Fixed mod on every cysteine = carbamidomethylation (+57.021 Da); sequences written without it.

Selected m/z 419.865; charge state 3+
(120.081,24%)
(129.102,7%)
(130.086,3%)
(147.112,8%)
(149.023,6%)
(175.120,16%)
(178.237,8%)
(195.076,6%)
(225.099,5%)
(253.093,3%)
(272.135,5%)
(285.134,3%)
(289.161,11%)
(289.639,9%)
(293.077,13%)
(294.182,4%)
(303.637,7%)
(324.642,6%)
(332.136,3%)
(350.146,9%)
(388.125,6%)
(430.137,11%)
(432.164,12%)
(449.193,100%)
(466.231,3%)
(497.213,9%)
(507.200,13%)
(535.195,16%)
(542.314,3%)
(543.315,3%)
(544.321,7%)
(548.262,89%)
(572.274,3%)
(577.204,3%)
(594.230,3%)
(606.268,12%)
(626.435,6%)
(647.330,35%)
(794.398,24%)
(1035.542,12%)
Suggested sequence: NPDHFVVCNR
Match probability: 0.99
PTMs: only the fixed ones | Theoretical neutral mass: 1256.5720 Da | Share of listed intensity explained: 69% | Bond coverage: 8 of 9 | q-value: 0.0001 | Species: Spodoptera frugiperda | Residues the ladder does not order: P2-D3
What each peak is: 120.081 is imm F, 175.120 is y1, 195.076 is b2-NH3, 225.099 is y3++, 253.093 is int(DH), 272.135 is y2-NH3, 285.134 is int(HF), 289.161 is y2, 350.146 is int(PDH), 432.164 is y3-NH3, 449.193 is y3, 466.231 is y7++, 497.213 is int(PDHF), 548.262 is y4, 572.274 is y9++, 594.230 is b5-NH3, 647.330 is y5, 794.398 is y6

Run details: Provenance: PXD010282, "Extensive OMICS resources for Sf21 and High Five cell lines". Organisms in this study: Spodoptera frugiperda and Trichoplusia ni. The sample: strain: High Five; material: cells; extract: tryptic peptides, high pH reversed-phase prefractionated; method: MaxQuant Andromeda peak list, HCD FTMS. Proteins were subjected to digestion with trypsin. The peak lists were processed by MaxQuant, which moves fragments of known charge to their 1+ m/z.